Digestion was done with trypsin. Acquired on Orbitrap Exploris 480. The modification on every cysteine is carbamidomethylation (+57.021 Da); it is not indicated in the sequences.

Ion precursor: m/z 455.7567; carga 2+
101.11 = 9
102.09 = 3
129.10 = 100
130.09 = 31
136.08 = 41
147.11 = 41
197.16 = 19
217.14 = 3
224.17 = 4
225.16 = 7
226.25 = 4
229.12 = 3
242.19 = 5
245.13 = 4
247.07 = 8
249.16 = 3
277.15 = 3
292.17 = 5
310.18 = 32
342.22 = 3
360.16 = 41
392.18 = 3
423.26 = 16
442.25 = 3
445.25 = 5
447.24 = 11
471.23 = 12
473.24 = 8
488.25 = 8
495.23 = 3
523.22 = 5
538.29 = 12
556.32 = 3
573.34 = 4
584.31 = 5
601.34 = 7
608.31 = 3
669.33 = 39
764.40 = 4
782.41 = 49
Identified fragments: 129.10: y1-H2O, 782.41: y6, 360.16: int LMD, 136.08: Imm-Y, 147.11: y1, 669.33: y5, 310.18: y2, 130.09: y1-NH3, 423.26: y3, 471.23: b4-NH3, 538.29: y4, 447.24: prec-NH3(2+), 101.11: a1, 247.07: int MD, 488.25: b4, 473.24: int LMDL, 601.34: b5, 225.16: b2-NH3, 292.17: b5-H2O(2+), 584.31: b5-NH3, 523.22: int MDLY, 242.19: b2, 573.34: a5, 764.40: b6, 245.13: int LM, 224.17: b2-H2O, 249.16: int LY-CO, 229.12: int DL, 392.18: int DLY, 217.14: int LM-CO, 277.15: int LY
Best hit: KLMDLYK, probability 0.99
Mods: none; Formula: C42H71N9O11S; Precursor mass error: -0.6 ppm; Backbone bonds with an ion: 6 of 6; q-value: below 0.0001